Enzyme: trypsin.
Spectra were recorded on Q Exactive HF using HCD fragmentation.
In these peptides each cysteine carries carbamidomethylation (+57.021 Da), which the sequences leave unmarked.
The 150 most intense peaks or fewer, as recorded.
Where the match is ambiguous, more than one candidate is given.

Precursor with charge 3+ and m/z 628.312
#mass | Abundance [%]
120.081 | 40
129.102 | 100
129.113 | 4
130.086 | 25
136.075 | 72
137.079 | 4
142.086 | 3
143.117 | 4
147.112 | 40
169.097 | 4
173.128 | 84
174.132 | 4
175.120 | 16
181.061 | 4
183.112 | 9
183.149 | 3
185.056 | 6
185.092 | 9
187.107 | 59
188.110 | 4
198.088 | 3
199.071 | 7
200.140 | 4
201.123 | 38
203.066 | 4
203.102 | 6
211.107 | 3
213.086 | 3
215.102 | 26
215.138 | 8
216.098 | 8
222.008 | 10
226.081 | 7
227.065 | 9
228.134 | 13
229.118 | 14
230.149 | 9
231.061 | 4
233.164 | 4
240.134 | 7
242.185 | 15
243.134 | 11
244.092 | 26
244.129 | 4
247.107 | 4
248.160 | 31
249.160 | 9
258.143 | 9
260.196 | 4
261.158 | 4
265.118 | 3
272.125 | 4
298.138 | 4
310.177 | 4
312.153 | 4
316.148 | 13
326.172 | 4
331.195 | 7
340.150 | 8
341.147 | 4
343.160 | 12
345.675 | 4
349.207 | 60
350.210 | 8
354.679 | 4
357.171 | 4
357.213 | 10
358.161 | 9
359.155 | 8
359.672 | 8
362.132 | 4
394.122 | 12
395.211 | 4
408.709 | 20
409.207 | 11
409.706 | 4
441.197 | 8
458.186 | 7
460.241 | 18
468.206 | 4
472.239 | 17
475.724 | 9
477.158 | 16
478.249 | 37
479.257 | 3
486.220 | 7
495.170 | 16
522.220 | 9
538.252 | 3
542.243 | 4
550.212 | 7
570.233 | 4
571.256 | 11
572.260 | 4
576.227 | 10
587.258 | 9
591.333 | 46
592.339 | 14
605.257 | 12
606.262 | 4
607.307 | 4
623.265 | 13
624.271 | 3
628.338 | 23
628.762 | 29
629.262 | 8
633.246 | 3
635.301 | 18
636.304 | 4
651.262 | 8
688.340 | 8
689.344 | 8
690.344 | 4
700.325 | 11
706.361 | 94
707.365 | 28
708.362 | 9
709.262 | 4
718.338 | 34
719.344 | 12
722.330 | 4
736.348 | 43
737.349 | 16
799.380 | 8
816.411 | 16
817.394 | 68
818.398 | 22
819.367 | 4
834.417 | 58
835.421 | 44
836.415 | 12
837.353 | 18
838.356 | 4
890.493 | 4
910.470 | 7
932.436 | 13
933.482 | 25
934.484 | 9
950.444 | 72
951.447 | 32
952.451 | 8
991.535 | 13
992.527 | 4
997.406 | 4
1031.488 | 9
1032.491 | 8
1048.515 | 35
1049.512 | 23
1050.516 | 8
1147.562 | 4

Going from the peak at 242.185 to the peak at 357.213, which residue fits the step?
Subtraction gives 115.028, which matches the residue mass of aspartate (D) (115.027).

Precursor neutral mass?
1881.914 Da, where the mass equals 3 times (m/z − 1.00728).

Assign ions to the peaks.
129.102 -> y1-H2O | 130.086 -> y1-NH3 | 136.075 -> imm(Y) | 137.079 -> imm(Y) iso1 | 147.112 -> y1 | 173.128 -> int(TV-CO) | 174.132 -> int(TV-CO) iso1 | 183.112 -> int(TV-H2O) | 185.092 -> int(TT-H2O) | 187.107 -> int(VD-CO) | 188.110 -> int(VD-CO) iso1 | 200.140 -> int(VQ-CO) | 201.123 -> int(TV) | 203.066 -> int(DD-CO) | 203.102 -> int(TT) | 215.102 -> int(VD) | 215.138 -> int(LE-CO) | 216.098 -> int(QD-CO) | 228.134 -> int(VQ) | 229.118 -> int(DL) | 230.149 -> y2-H2O | 231.061 -> int(DD) | 242.185 -> b2 | 243.134 -> int(LE) | 244.092 -> int(QD) | 244.129 -> int(KD) | 247.107 -> int(YT-H2O) | 248.160 -> y2 | 265.118 -> int(YT) | 298.138 -> int(TVD-H2O) | 316.148 -> int(TVD) | 331.195 -> y3-H2O | 340.150 -> int(DLE-H2O) | 343.160 -> int(DVQ) | 349.207 -> y3 | 350.210 -> y3 iso1 | 357.213 -> b3 | 358.161 -> int(DLE) | 359.155 -> int(KDD) | 359.672 -> b6-H2O++ | 394.122 -> int(DDY) | 408.709 -> y7-H2O++ | 409.207 -> y7-H2O++ iso1 | 409.706 -> y7-H2O++ iso2 | 458.186 -> int(DVQD) | 460.241 -> y4-H2O | 472.239 -> b4 | 475.724 -> b8++ | 478.249 -> y4 | 486.220 -> int(QDLE) | 495.170 -> int(DDYT) | 522.220 -> int(KDDY) | 591.333 -> y5 | 592.339 -> y5 iso1 | 607.307 -> a5 | 635.301 -> b5 | 636.304 -> b5 iso1 | 706.361 -> y6 | 707.365 -> y6 iso1 | 708.362 -> y6 iso2 | 718.338 -> b6-H2O | 719.344 -> b6-H2O iso1 | 736.348 -> b6 | 737.349 -> b6 iso1 | 816.411 -> y7-H2O | 834.417 -> y7 | 835.421 -> y7 iso1 | 932.436 -> b8-H2O | 933.482 -> y8 | 934.484 -> y8 iso1 | 950.444 -> b8 | 951.447 -> b8 iso1 | 952.451 -> b8 iso2 | 1048.515 -> y9 | 1049.512 -> y9 iso1 | 1050.516 -> y9 iso2

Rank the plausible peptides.
IKDDYTVDVQDLETTK
Probability correct: 99%
Also possible: n/a

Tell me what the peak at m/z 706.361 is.
Ion y6 is the peak at m/z 706.361: the last 6 residues (DLETTK), charge 1+.

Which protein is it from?
SUN domain-containing ossification factor (Suco, Q8C341), residues 86 to 101.

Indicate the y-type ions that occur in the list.
y1, y2, y3, y4, y5, y6, y7, y8 and y9.